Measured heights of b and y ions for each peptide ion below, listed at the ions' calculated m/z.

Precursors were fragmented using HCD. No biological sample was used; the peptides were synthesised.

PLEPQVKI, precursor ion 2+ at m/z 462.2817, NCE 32
132.102[82] <y1>
211.144[85] <b2>
260.197[53] <y2>
340.187[100] <b3>
359.265[20] <y3>
565.298[38] <b5>
584.377[88] <y5>
664.366[17] <b6>
713.419[50] <y6>
826.503[25] <y7>

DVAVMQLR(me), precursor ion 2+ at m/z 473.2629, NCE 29
189.135[7] <y1>
215.103[46] <b2>
281.163[4] <y4++>
286.140[34] <b3>
302.219[6] <y2>
385.208[4] <b4>
430.277[12] <y3>
561.318[72] <y4>
660.386[43] <y5>
731.423[100] <y6>

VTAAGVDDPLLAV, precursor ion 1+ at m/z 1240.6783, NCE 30
272.160[13] <b3>
302.207[10] <y3>
343.198[26] <b4>
400.219[63] <b5>
499.287[37] <b6>
512.344[100] <y5>
614.314[32] <b7>
729.341[78] <b8>
826.394[12] <b9>
939.478[58] <b10>
1052.562[32] <b11>
1123.599[15] <b12>

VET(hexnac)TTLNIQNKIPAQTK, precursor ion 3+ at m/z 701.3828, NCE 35
147.113[6] <y1>
229.118[36] <b2>
248.160[12] <y2>
376.219[7] <y3>
447.256[6] <y4>
544.309[100] <y5>
570.840[1] <y10++>
627.862[4] <y11++>
657.393[11] <y6>
684.404[6] <y12++>
734.928[5] <y13++>
785.488[8] <y7>
899.531[7] <y8>
1027.589[8] <y9>
1140.674[4] <y10>
1254.716[8] <y11>
1367.801[3] <y12>